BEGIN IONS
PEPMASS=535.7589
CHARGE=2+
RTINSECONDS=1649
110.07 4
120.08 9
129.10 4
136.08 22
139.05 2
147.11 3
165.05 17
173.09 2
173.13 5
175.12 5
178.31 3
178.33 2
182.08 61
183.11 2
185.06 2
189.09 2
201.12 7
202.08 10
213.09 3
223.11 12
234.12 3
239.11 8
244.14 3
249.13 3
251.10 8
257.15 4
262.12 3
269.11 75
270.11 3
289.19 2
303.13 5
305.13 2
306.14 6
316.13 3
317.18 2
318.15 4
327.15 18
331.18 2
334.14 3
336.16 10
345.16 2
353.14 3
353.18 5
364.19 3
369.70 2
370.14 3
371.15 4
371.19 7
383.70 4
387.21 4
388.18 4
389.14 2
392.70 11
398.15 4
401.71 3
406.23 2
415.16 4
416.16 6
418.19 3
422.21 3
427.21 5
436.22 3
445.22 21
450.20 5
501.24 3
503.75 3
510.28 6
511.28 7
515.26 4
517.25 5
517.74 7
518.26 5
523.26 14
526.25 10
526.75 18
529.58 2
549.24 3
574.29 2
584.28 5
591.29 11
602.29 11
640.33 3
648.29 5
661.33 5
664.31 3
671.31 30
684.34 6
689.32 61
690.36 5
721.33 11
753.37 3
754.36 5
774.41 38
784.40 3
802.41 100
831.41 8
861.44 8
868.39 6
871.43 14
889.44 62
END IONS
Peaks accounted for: 182.08 is y(1) +Y, 269.11 is y(2) +S, 244.14 is b(2) +RS, 515.26 is b(5) +PSS, 602.29 is b(6) +S, 689.32 is b(7) +S, 345.16 is b(7)++, 802.41 is b(8) +L, 401.71 is b(8)++, 889.44 is b(9) +S, 445.22 is b(9)++, 251.10 is y(2)-H2O, 249.13 is b(5)-H2O++, 584.28 is b(6)-H2O, 671.31 is b(7)-H2O, 336.16 is b(7)-H2O++, 784.40 is b(8)-H2O, 392.70 is b(8)-H2O++, 871.43 is b(9)-H2O, 436.22 is b(9)-H2O++, 661.33 is a(7), 774.41 is a(8), 861.44 is a(9), 526.75 is precursor-H2O++, 173.13 is internal SL-CO, 183.11 is internal SL-H2O, 201.12 is internal SL, 136.08 is immonium Y
Ranking:
1) RSPSSSSLSY 99%
PTMs: none; Formula: C44H71N13O18; Precursor mass error: -0.7 ppm; Backbone bonds with an ion: 6 of 9; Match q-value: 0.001; Peptide ends: one end was not made by the enzyme

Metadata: The study covers Yarrowia lipolytica and Rhodotorula toruloides. The digest was prepared with trypsin. Fragmented using HCD.